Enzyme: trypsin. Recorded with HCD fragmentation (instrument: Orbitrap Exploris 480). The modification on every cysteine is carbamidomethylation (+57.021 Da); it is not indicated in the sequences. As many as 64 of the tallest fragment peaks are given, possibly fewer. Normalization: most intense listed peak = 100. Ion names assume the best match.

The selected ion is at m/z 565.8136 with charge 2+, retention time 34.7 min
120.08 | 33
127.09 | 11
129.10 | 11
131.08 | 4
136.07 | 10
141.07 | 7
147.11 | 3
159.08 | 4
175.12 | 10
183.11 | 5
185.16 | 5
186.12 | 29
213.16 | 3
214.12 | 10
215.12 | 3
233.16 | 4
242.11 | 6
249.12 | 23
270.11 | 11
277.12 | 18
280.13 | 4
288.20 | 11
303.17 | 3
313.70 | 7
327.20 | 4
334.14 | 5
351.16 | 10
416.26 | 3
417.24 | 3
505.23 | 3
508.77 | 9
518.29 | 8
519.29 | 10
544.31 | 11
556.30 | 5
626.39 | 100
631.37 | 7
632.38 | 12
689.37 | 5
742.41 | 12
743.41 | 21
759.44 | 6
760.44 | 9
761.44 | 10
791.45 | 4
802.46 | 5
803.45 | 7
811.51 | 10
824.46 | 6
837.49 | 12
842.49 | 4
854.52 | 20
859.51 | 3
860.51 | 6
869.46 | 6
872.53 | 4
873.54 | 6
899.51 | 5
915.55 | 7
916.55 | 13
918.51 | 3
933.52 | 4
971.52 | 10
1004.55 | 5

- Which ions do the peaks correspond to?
  120.08 imm F, 175.12 y1, 249.12 a2, 277.12 b2, 303.17 y2, 313.70 y5++, 334.14 b3, 416.26 y3, 505.23 b4, 626.39 y5, 837.49 y7-NH3, 854.52 y7

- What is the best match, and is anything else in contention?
  FEGK[Carbamyl]PLLQR, probability 90%

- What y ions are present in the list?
  y1, y2, y3, y5 and y7.